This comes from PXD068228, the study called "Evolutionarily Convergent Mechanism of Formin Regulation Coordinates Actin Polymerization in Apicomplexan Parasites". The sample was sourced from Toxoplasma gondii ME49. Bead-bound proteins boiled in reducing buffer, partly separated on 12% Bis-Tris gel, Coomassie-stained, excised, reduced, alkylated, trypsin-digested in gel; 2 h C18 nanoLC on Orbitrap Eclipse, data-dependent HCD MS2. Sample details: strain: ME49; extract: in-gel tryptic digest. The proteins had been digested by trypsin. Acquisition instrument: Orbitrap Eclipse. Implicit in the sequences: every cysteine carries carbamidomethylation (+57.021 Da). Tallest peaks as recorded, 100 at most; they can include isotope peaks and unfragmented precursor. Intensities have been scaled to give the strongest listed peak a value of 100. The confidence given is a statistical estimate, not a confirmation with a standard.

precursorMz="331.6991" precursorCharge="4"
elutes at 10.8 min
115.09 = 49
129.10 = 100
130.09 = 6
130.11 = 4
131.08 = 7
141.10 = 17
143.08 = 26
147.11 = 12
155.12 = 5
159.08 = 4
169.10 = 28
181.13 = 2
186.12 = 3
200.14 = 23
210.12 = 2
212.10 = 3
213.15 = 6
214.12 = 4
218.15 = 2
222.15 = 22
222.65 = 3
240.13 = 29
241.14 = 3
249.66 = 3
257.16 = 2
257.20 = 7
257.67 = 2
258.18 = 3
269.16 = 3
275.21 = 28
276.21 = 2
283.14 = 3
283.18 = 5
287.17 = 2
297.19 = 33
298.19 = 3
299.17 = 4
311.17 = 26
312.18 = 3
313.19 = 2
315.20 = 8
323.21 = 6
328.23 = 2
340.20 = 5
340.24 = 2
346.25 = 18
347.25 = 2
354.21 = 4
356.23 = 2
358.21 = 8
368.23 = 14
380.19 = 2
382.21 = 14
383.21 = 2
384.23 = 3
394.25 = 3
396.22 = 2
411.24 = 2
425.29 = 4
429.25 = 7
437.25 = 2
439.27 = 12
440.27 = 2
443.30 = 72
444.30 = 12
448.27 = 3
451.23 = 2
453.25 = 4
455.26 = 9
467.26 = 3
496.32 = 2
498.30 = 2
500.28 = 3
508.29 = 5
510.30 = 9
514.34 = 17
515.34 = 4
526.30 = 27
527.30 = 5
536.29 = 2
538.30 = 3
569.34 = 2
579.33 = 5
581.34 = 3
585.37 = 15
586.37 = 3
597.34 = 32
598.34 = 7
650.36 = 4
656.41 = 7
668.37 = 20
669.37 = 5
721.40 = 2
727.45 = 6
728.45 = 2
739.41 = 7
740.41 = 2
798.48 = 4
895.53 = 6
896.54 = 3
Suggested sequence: AASAKPAAAAAPAKK (99%)
Mods: none
Formula: C58H102N18O17
Bonds covered: 11 of 14
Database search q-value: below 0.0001
Peaks accounted for: y1+ 147.11 | y2+ 275.21 | y3+ 346.25 | y4+ 443.30 | y4++ 222.15 | y5+ 514.34 | y5++ 257.67 | y6+ 585.37 | y7+ 656.41 | y8+ 727.45 | y9+ 798.48 | y10+ 895.53 | y10++ 448.27 | b2+ 143.08 | b5+ 429.25 | b6+ 526.30 | b7+ 597.34 | b7++ 299.17 | b8+ 668.37 | b9+ 739.41 | y1-H2O+ 129.10 | y1-NH3+ 130.09 | y2-H2O+ 257.20 | y2-NH3+ 258.18 | y3-H2O+ 328.23 | y4-H2O+ 425.29 | b3-H2O+ 212.10 | b4-H2O+ 283.14 | b5-H2O+ 411.24 | b6-H2O+ 508.29 | b7-H2O+ 579.33 | b8-H2O+ 650.36 | b9-H2O+ 721.40 | a2+ 115.09 | a6+ 498.30 | a7+ 569.34 | int(AS-CO) 131.08 | int(PA-CO) 141.10 | int(AS) 159.08 | int(PA) 169.10 | int(AK) 200.14 | int(AAA) 214.12 | int(PAA) 240.13 | int(SAK-H2O) 269.16 | int(SAK) 287.17 | int(AKP) 297.19 | int(PAAA) 311.17 | int(ASAK) 358.21 | int(AKPA) 368.23 | int(PAAAA) 382.21 | int(SAKP) 384.23 | int(PAAAAA) 453.25 | y1-H2O+ isotope 130.11 | y4++ isotope 222.65 | int(PAA) isotope 241.14 | y2+ isotope 276.21 | int(AKP) isotope 298.19 | int(PAAA) isotope 312.18 | y3+ isotope 347.25 | int(PAAAA) isotope 383.21 | y4+ isotope 444.30 | y5+ isotope 515.34 | b6+ isotope 527.30 | y6+ isotope 586.37 | b7+ isotope 598.34 | b8+ isotope 669.37 | y8+ isotope 728.45 | b9+ isotope 740.41 | y10+ isotope 896.54